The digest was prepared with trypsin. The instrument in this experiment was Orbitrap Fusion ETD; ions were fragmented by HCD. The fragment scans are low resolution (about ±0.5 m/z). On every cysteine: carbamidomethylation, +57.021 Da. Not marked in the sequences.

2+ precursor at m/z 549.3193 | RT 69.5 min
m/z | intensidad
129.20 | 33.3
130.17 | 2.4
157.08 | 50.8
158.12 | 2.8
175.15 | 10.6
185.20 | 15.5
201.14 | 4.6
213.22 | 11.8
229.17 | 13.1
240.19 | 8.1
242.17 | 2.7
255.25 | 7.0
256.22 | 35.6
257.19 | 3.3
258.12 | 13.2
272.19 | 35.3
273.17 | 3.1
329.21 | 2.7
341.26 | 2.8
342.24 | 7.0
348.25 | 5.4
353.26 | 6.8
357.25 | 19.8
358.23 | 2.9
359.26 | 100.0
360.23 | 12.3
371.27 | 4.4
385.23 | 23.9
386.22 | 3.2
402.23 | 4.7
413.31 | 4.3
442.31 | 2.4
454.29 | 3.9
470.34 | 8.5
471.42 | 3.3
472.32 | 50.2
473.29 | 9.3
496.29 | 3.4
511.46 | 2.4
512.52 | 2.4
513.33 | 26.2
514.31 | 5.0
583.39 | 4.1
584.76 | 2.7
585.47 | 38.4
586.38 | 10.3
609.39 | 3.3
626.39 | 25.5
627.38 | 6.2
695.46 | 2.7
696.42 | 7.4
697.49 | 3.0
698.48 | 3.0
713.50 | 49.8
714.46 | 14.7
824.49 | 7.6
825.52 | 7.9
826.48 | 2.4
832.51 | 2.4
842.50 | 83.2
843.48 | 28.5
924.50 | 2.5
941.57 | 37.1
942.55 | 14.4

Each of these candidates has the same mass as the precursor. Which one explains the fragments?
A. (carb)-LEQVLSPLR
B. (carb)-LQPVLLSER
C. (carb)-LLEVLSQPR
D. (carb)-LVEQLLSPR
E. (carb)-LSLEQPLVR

Select D ((carb)-LVEQLLSPR). Matched b and y ions by option: 11 for A, 5 for B, 7 for C, 16 for D and 8 for E.

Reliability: 0.90
Peak assignments: a1 at 129.20 | b1 at 157.08 | y1 at 175.15 | y2-NH3 at 255.25 | b2 at 256.22 | y2 at 272.19 | y3-H2O at 341.26 | y3-NH3 at 342.24 | a3 at 357.25 | y3 at 359.26 | y3 iso1 at 360.23 | b3 at 385.23 | b3 iso1 at 386.22 | y4-H2O at 454.29 | y4 at 472.32 | y4 iso1 at 473.29 | b4-NH3 at 496.29 | b4 at 513.33 | b4 iso1 at 514.31 | y5 at 585.47 | y5 iso1 at 586.38 | b5-NH3 at 609.39 | b5 at 626.39 | b5 iso1 at 627.38 | y6-H2O at 695.46 | y6-NH3 at 696.42 | y6-NH3 iso1 at 697.49 | y6 at 713.50 | y6 iso1 at 714.46 | y7-H2O at 824.49 | y7-NH3 at 825.52 | b7 at 826.48 | y7 at 842.50 | y7 iso1 at 843.48 | y8-NH3 at 924.50 | y8 at 941.57 | y8 iso1 at 942.55